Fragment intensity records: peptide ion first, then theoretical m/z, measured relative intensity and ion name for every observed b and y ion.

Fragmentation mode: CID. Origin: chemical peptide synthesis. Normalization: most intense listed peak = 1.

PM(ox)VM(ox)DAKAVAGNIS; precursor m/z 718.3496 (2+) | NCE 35
(245.095;0.07) <b2>
(344.164;0.08) <b3>
(390.198;0.02) <y4>
(438.701;0.04) <b8^2+>
(461.235;0.07) <y5>
(473.254;0.02) <y10^2+>
(488.236;0.03) <b9^2+>
(491.199;0.11) <b4>
(523.754;0.03) <b10^2+>
(546.771;0.02) <y11^2+>
(552.265;0.06) <b11^2+>
(560.304;0.10) <y6>
(596.306;0.06) <y12^2+>
(606.226;0.25) <b5>
(609.286;0.31) <b12^2+>
(631.341;0.09) <y7>
(665.828;1.00) <b13^2+>
(669.823;0.03) <y13^2+>
(677.263;0.29) <b6>
(759.436;0.07) <y8>
(805.358;0.13) <b7>
(830.473;0.21) <y9>
(876.395;0.10) <b8>
(945.500;0.06) <y10>
(975.464;0.42) <b9>
(1046.501;0.17) <b10>
(1092.535;0.08) <y11>
(1103.522;0.06) <b11>
(1191.604;0.12) <y12>
(1217.565;0.03) <b12>

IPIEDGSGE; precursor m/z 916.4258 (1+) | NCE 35
(292.114;0.02) <y3>
(324.228;0.04) <b3>
(349.135;0.02) <y4>
(453.271;0.24) <b4>
(464.162;0.06) <y5>
(568.298;0.63) <b5>
(593.205;0.27) <y6>
(625.319;0.19) <b6>
(706.289;0.08) <y7>
(712.351;0.24) <b7>
(769.373;0.24) <b8>
(803.342;1.00) <y8>

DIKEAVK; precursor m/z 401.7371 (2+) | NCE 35
(147.113;0.07) <y1>
(229.118;0.05) <b2>
(243.632;0.01) <b4^2+>
(246.181;0.02) <y2>
(279.150;0.02) <b5^2+>
(287.682;0.03) <y5^2+>
(317.218;0.04) <y3>
(344.224;1.00) <y6^2+>
(357.213;0.02) <b3>
(446.261;0.09) <y4>
(486.256;0.03) <b4>
(557.293;0.04) <b5>
(574.356;0.32) <y5>
(656.361;0.08) <b6>

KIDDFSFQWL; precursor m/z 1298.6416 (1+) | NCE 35
(446.240;0.01) <y3>
(472.240;0.04) <b4>
(619.309;0.07) <b5>
(706.341;0.06) <b6>
(827.409;0.06) <y6>
(853.409;0.26) <b7>
(942.436;0.03) <y7>
(981.468;0.53) <b8>
(1167.547;1.00) <b9>
(1170.547;0.02) <y9>

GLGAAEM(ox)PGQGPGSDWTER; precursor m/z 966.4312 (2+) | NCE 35
(304.162;0.01) <y2>
(370.208;0.01) <b5>
(405.209;0.03) <y3>
(499.251;0.03) <b6>
(591.289;0.12) <y4>
(643.792;0.04) <y12^2+>
(646.286;0.13) <b7>
(706.315;0.06) <y5>
(717.309;0.05) <y13^2+>
(793.348;0.04) <y6>
(800.361;0.02) <b9>
(817.349;0.07) <y15^2+>
(850.369;0.02) <y7>
(852.868;0.03) <y16^2+>
(881.378;0.12) <y17^2+>
(928.419;0.17) <b10>
(947.422;0.20) <y8>
(985.441;0.06) <b11>
(1004.443;0.49) <y9>
(1132.502;0.04) <y10>
(1189.523;0.05) <y11>
(1226.547;0.02) <b14>
(1286.576;1.00) <y12>
(1341.574;0.07) <b15>
(1433.611;0.13) <y13>
(1527.653;0.03) <b16>
(1562.654;0.05) <y14>
(1628.701;0.02) <b17>
(1633.691;0.02) <y15>
(1757.744;0.03) <b18>

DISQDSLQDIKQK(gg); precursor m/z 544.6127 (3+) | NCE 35
(229.118;0.06) <b2>
(316.150;0.01) <b3>
(437.243;0.01) <y6^2+>
(517.309;0.02) <y3>
(594.815;0.03) <y9^2+>
(658.844;0.04) <y10^2+>
(702.360;1.00) <y11^2+>
(745.420;0.01) <y5>

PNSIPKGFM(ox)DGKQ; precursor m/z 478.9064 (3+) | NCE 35
(147.076;0.11) <y1>
(166.600;0.03) <y3^2+>
(212.103;0.17) <b2>
(297.631;0.03) <y5^2+>
(299.135;0.09) <b3>
(319.187;0.01) <b6^2+>
(332.193;0.10) <y3>
(371.165;0.06) <y6^2+>
(399.676;0.11) <y7^2+>
(412.219;0.11) <b4>
(447.220;0.09) <y4>
(463.724;0.10) <y8^2+>
(494.750;0.02) <b9^2+>
(509.272;0.02) <b5>
(512.250;0.75) <y9^2+>
(552.263;0.09) <b10^2+>
(568.792;0.22) <y10^2+>
(580.774;0.08) <b11^2+>
(594.255;0.07) <y5>
(612.308;1.00) <y11^2+>
(637.367;0.10) <b6>
(644.821;0.48) <b12^2+>
(669.330;0.69) <y12^2+>
(798.345;0.06) <y7>
(1023.493;0.05) <y9>
(1160.541;0.01) <b11>